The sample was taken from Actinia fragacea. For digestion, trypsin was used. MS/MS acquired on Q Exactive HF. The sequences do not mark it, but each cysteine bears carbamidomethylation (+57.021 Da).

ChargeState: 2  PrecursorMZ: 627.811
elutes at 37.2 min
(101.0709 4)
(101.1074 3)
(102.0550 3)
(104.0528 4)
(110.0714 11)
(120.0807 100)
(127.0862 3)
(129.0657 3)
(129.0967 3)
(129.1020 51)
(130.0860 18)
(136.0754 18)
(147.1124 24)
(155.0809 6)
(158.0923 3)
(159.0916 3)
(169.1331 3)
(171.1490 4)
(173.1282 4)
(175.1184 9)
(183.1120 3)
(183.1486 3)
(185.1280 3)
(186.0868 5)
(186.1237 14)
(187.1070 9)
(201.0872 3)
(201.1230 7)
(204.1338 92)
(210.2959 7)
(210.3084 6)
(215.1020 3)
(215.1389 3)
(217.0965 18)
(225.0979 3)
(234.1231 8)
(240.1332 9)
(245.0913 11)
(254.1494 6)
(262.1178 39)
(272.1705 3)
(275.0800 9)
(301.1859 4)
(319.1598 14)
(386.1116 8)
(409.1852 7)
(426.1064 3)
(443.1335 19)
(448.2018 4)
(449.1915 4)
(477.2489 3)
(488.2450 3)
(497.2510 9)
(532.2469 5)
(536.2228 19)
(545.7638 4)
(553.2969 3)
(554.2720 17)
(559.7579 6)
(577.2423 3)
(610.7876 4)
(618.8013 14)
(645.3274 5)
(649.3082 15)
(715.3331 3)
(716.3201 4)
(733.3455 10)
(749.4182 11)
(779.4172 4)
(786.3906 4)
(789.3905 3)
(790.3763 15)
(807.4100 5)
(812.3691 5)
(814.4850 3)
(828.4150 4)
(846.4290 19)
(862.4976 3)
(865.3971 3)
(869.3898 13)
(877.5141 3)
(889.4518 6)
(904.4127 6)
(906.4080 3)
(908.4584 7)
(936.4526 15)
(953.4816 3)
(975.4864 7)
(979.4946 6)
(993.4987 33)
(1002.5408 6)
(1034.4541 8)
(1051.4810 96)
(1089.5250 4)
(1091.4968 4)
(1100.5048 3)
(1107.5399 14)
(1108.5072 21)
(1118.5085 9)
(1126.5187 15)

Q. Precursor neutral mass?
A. 1253.607 Da, found by subtracting 1.00728 from the m/z and multiplying the difference by 2.

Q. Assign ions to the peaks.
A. y1 at 147.1124; y2 at 204.1338; y3 at 319.1598; y4 at 448.2018; y5 at 577.2423; y6 at 733.3455; y7 at 846.4290; y8 at 993.4987; y8(2+) at 497.2510; y9 at 1107.5399; y9(2+) at 554.2720; b2 at 262.1178; b3 at 409.1852; b6 at 807.4100; b7 at 936.4526; b8 at 1051.4810; b9 at 1108.5072; y1-H2O at 129.1020; y1-NH3 at 130.0860; y2-H2O at 186.1237; y2-NH3 at 187.1070; y6-H2O at 715.3331; y6-NH3 at 716.3201; y7-H2O at 828.4150; y8-H2O at 975.4864; y8-H2O(2+) at 488.2450; y9-H2O at 1089.5250; y9-NH3(2+) at 545.7638; b2-NH3 at 245.0913; b8-NH3 at 1034.4541; a2 at 234.1231; a6 at 779.4172; a7 at 908.4584; p-H2O(2+) at 618.8013; K immonium at 101.1074; E immonium at 102.0550; F immonium at 120.0807

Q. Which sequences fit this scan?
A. FNFLREEDGK - very high, 99%

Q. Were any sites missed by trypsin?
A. No cut occurred after R5, so the count is 1.

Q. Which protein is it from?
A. Profilin (LOC116295971, A0A6P8HWP0, Actinia tenebrosa), residues 80 to 89.

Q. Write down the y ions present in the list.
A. y1, y2, y3, y4, y5, y6, y7, y8 and y9.

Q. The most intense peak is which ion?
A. That's F immonium at m/z 120.0807, in other words the immonium ion of phenylalanine.